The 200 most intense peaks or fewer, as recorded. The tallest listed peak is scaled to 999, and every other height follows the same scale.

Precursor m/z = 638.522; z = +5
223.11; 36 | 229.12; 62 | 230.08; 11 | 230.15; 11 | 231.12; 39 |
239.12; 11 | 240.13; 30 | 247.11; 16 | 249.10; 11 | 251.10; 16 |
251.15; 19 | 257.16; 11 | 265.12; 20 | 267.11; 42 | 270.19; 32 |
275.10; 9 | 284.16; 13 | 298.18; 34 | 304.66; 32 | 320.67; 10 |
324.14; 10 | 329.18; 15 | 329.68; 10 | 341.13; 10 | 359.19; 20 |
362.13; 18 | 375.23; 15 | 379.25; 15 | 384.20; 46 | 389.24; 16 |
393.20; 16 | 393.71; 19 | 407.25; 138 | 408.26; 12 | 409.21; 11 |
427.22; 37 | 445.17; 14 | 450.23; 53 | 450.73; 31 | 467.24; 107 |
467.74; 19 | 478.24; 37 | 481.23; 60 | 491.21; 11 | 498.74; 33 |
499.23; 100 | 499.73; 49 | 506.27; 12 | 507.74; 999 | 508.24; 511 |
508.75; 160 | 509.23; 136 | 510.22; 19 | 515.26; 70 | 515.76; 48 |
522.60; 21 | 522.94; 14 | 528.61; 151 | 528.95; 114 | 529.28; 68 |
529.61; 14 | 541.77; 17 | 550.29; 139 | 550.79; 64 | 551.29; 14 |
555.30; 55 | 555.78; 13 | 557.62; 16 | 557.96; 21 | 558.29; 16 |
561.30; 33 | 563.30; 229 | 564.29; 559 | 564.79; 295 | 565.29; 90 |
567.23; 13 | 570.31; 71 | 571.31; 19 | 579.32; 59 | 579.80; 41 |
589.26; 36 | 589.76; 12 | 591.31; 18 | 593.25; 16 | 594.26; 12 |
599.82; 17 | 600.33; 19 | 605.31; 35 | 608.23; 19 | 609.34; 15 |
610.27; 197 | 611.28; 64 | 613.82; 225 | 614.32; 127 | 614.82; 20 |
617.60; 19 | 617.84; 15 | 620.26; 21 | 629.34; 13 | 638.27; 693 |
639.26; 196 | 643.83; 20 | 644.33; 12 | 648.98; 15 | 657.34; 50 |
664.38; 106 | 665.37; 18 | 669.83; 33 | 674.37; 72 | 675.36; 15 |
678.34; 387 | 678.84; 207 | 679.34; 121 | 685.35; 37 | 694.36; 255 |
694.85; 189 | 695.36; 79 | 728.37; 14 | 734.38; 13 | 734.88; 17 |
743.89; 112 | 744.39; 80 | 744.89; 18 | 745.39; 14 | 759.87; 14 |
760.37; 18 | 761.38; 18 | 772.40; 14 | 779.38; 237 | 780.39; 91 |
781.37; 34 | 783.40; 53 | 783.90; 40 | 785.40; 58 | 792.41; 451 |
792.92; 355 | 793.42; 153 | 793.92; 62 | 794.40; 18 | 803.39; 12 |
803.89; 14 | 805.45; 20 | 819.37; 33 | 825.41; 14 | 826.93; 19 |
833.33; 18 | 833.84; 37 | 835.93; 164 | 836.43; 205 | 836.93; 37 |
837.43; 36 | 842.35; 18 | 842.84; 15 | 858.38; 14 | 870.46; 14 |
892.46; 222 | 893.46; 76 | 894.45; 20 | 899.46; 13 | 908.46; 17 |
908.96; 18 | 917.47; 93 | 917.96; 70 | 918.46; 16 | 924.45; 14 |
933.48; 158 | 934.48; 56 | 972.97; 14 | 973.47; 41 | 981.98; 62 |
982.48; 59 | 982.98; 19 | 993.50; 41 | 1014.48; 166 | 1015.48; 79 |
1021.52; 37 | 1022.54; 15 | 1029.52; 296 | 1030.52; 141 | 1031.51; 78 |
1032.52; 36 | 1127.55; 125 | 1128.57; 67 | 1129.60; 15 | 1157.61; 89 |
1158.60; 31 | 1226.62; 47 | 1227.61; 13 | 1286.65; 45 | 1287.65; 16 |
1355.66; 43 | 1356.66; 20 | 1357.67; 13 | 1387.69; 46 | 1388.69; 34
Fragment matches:
- 507.74: b8(2+)
- 564.29: b9(2+)
- 508.24: b8(2+)+i
- 792.41: y14(2+)
- 792.92: y14(2+)+i
- 1029.52: y9
- 564.79: b9(2+)+i
- 694.36: y12(2+)
- 779.38: y7
- 563.30: y5
- 613.82: b10(2+)
- 892.46: y8
- 836.43: y15(2+)+i
- 694.85: y12(2+)+i
- 1014.48: b8
- 835.93: y15(2+)
- 508.75: b8(2+)+2i
- 793.42: y14(2+)+2i
- 528.61: y14(3+)
- 1030.52: y9+i
- 407.25: b3
- 614.32: b10(2+)+i
- 1127.55: b9
- 528.95: y14(3+)+i
- 743.89: y13(2+)
- 499.23: b8-NH3(2+)
- 917.47: y16(2+)
- 780.39: y7+i
- 565.29: b9(2+)+2i
- 1157.61: y10
- 744.39: y13(2+)+i
- 695.36: y12(2+)+2i
- 1015.48: b8+i
- 893.46: y8+i
- 570.31: b4
- 515.26: y9(2+)
- 529.28: y14(3+)+2i
- 793.92: y14(2+)+3i
- 229.12: DL internal
- 981.98: y17(2+)
- 982.48: y17(2+)+i
- 579.32: y10(2+)
- 785.40: b6
- 783.40: y14-H2O(2+)
- 450.23: b7(2+)
- 657.34: b5
- 515.76: y9(2+)+i
- 1226.62: b10
- 384.20: b6-H2O(2+)
- 1387.69: y12
- 1286.65: y11
- 1355.66: b11
- 973.47: y17-NH3(2+)
- 783.90: y14-H2O(2+)+i
- 836.93: y15(2+)+2i
- 427.22: PVTE internal
- 685.35: y12-H2O(2+)
- 837.43: y15(2+)+3i
- 223.11: YS-CO internal
- 605.31: b10-NH3(2+)
- 298.18: PVT internal
- 1388.69: y12+i
- 498.74: b8-H2O(2+)
- 669.83: b11-NH3(2+)
- 270.19: b2
- 450.73: b7(2+)+i
- 557.96: y15(3+)+i
- 614.82: b10(2+)+2i
- 643.83: y11(2+)
- 359.19: TEK internal
- 1356.66: b11+i
- 982.98: y17(2+)+2i
- 571.31: b4+i
- 826.93: y15-H2O(2+)
- 251.15: IH internal
- 908.96: y16-H2O(2+)+i
- 760.37: b12(2+)+i
- 734.88: y13-H2O(2+)
- 908.46: y16-H2O(2+)
- 557.62: y15(3+)
- 1287.65: y11+i
- 558.29: y15(3+)+2i
- 251.10: YS internal
- 393.20: b6(2+)
- 389.24: b3-H2O
- 329.18: b5(2+)
- 375.23: y3
- 379.25: a3
- 445.17: SQND internal
- 529.61: y14(3+)+3i
- 803.89: b13(2+)+i
- 972.97: y17-H2O(2+)
- 759.87: b12(2+)
- 1227.61: b10+i
- 899.46: b7
- 1357.67: b11+2i
- 555.78: b9-NH3(2+)
- 284.16: SPV internal
- 408.26: b3+i
- 803.39: b13(2+)
- 506.27: y4
- 644.33: y11(2+)+i
- 230.08: ND internal
- 257.16: y2-NH3
- 329.68: b5(2+)+i
Call: RIHYSQNDLVEYSPVTEKHLTDGMTVR (confidence 0.99)
Molecular formula: C138H218N40O45S
Calculated mass: 3187.5720 Da
Neutral mass: 3187.574 Da
Order taken from the database: R1-I2, T21-D22, T25-R27

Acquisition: The protease here was trypsin. Tandem mass spectra were obtained on Q Exactive by means of HCD fragmentation.